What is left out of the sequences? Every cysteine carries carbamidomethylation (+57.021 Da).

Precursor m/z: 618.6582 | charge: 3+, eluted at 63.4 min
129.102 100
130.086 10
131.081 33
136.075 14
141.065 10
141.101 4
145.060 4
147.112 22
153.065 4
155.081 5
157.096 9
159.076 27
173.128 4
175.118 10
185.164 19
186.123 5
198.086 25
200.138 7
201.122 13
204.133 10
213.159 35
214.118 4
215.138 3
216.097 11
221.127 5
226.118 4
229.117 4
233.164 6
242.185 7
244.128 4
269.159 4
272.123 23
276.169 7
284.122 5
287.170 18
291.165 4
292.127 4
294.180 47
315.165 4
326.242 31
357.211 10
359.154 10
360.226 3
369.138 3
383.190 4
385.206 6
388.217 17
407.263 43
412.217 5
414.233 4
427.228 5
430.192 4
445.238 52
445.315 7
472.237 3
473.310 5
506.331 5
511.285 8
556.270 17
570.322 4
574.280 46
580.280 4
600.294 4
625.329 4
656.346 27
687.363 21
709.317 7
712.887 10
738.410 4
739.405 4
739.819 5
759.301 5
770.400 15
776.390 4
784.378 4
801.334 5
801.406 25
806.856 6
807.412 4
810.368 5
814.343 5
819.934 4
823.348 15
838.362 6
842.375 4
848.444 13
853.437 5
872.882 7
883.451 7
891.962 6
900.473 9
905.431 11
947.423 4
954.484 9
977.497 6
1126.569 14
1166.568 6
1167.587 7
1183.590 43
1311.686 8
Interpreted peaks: [(147.112, "y1+"), (204.133, "y2+"), (291.165, "y3+"), (388.217, "y4+"), (445.238, "y5+"), (574.280, "y6+"), (687.363, "y7+"), (801.406, "y8+"), (900.473, "y9+"), (1126.569, "y11+"), (1183.590, "y12+"), (1311.686, "y13+"), (656.346, "y13++"), (712.887, "y14++"), (770.400, "y15++"), (819.934, "y16++"), (848.444, "y17++"), (891.962, "y18++"), (159.076, "b2+"), (216.097, "b3+"), (315.165, "b4+"), (430.192, "b5+"), (954.484, "b10+"), (1167.587, "b12+"), (129.102, "y1-H2O+"), (130.086, "y1-NH3+"), (186.123, "y2-H2O+"), (427.228, "y5-H2O+"), (214.118, "y5-H2O++"), (556.270, "y6-H2O+"), (784.378, "y8-NH3+"), (883.451, "y9-NH3+"), (1166.568, "y12-NH3+"), (141.065, "b2-H2O+"), (198.086, "b3-H2O+"), (131.081, "a2+"), (287.170, "a4+"), (145.060, "internal SG"), (155.081, "internal GP"), (157.096, "internal GV"), (201.122, "internal DI-CO"), (226.118, "internal SGV-H2O"), (229.117, "internal DI"), (242.185, "internal IK"), (244.128, "internal SGV"), (272.123, "internal GVD"), (284.122, "internal GPE"), (357.211, "internal DIK"), (359.154, "internal SGVD"), (383.190, "internal GPEV"), (385.206, "internal GVDI"), (412.217, "internal KGPE"), (414.233, "internal DIKG")]
Interpretation: ASGVDIKGPEVNIEGPSGK
ID confidence: high
Modified residues: none; Chemical formula: C79H132N22O29; Source protein: AHNAK nucleoprotein (AHNAK, A0A671VWS5); Residues: 1538-1556; Observed mass: 1852.953 Da; Stretches of unproven order: P9-E10

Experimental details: Sample from Sparus aurata. Proteolysis was carried out with trypsin. The instrument in this experiment was Q Exactive.